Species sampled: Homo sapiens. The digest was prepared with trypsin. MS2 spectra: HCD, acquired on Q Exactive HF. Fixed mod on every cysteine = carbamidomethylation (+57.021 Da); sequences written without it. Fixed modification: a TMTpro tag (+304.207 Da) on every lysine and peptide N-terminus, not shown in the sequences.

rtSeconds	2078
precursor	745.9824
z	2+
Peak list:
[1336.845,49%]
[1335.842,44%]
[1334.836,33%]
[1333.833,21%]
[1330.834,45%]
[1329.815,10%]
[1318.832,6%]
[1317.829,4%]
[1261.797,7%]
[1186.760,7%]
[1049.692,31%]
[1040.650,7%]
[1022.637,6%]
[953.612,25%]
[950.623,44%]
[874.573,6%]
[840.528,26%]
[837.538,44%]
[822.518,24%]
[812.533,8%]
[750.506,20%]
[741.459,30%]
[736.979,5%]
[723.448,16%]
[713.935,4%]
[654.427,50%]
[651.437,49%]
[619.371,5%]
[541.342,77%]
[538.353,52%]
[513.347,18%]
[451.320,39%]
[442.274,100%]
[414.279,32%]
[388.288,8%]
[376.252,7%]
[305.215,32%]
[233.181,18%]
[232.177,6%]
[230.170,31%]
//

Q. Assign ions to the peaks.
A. y1 451.32 | y2 538.35 | y3 651.44 | y4 750.51 | y5 837.54 | y6 950.62 | y7 1049.69 | b1 442.27 | b2 541.34 | b3 654.43 | b4 741.46 | b5 840.53 | b6 953.61 | b7 1040.65 | b4-H2O 723.45 | b5-H2O 822.52 | b7-H2O 1022.64 | a1 414.28 | a2 513.35 | a5 812.53 | precursor-H2O²⁺ 736.98 | tag ion 305.22

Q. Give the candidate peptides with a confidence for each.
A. HVLSVLSK [0.99]

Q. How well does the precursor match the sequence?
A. The calculated m/z is 745.9811, so the error is +1.7 ppm.